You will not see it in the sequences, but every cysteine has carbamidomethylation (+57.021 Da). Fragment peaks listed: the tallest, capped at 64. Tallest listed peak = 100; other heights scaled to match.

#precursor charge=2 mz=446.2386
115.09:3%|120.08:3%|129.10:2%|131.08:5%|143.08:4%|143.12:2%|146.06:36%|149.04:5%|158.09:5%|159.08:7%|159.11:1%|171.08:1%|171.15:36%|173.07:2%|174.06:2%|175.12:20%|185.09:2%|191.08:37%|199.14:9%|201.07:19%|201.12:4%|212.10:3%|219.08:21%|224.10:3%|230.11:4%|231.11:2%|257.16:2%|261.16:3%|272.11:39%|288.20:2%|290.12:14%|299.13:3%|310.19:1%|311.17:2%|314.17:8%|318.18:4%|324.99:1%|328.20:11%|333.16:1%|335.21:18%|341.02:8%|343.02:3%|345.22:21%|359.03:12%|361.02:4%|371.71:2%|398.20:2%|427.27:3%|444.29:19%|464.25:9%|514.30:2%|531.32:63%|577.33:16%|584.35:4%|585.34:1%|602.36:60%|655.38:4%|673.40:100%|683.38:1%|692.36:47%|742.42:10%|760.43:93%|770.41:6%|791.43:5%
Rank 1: MSAASVGIR, probability 99%
Modified residues: none | Formula: C36H66N12O12S | Calculated monoisotopic mass: 890.4644 Da | Share of listed intensity explained: 69% | Cleavages seen: 8 of 8 | Protein match: Zinc finger and BTB domain-containing protein 46 (ZBTB46, Q86UZ6) | Neutral mass: 890.463 Da
Fragment annotation: {"175.12": "y1", "288.20": "y2", "345.22": "y3", "444.29": "y4", "531.32": "y5", "602.36": "y6", "673.40": "y7", "760.43": "y8", "219.08": "b2", "290.12": "b3", "158.09": "y1-NH3", "328.20": "y3-NH3", "427.27": "y4-NH3", "514.30": "y5-NH3", "257.16": "y5-H2O++", "584.35": "y6-H2O", "655.38": "y7-H2O", "742.42": "y8-H2O", "371.71": "y8-H2O++", "201.07": "b2-H2O", "272.11": "b3-H2O", "191.08": "a2", "115.09": "int(AA-CO)", "131.08": "int(SA-CO)", "143.08": "int(AA)", "159.08": "int(SA)", "212.10": "int(SAA-H2O)", "230.11": "int(SAA)"}

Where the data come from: Source organism: Homo sapiens. The fragmentation method was HCD.